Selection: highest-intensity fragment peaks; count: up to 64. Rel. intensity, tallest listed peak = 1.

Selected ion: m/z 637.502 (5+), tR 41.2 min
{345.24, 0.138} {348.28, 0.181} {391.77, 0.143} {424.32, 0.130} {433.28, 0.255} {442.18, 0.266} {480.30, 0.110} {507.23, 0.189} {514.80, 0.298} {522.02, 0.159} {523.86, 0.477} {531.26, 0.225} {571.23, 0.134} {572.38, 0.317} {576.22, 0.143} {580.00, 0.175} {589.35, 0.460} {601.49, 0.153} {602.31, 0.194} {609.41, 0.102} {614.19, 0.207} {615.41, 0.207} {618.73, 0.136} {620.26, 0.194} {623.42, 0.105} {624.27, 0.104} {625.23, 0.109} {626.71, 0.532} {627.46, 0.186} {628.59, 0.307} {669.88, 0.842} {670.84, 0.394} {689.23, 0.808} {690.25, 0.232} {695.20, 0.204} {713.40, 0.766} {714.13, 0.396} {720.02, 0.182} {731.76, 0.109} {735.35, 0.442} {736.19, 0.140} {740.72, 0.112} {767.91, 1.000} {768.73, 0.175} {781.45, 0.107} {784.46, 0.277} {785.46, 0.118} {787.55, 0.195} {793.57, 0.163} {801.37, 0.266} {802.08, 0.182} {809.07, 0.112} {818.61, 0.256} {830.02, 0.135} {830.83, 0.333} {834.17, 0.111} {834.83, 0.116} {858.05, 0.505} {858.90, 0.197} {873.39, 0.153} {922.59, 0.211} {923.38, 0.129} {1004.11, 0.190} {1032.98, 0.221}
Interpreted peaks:
mz,ion
531.26,y4+
602.31,y5+
689.23,y6+
784.46,y13++
858.05,y14++
572.38,y14+++
922.59,y15++
1004.11,y16++
669.88,y16+++
713.40,y17+++
767.91,y18+++
830.83,y20+++
695.20,b7+
348.28,b7++
391.77,b8++
442.18,b9++
523.86,b10++
589.35,b11++
735.35,b13++
809.07,b14++
873.39,b15++ or y22+++
1032.98,b17++ or y26+++
690.25,y6+ 13C
Proposed peptide: SHRDAGASTYMYEFEYRPSFVSAMRPK
Match confidence: 99%
Other contenders: none close
PTMs: none; Calculated monoisotopic mass: 3182.4702 Da; Intensity explained: 53%; Protein: Carboxylesterase 1D (Ces1d, Q8VCT4); Protein positions: 434-460; Organism: Mus musculus; Observed mass: 3182.474 Da; Order not shown by the fragments: S1-A7, E15-V21, M24-K27

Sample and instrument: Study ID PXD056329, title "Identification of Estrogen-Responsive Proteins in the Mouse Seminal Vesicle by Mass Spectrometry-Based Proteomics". The sample material stems from Mus musculus. Proteolysis: trypsin. MS used: LTQ Orbitrap Velos. Fragment m/z values are accurate only to about 0.5.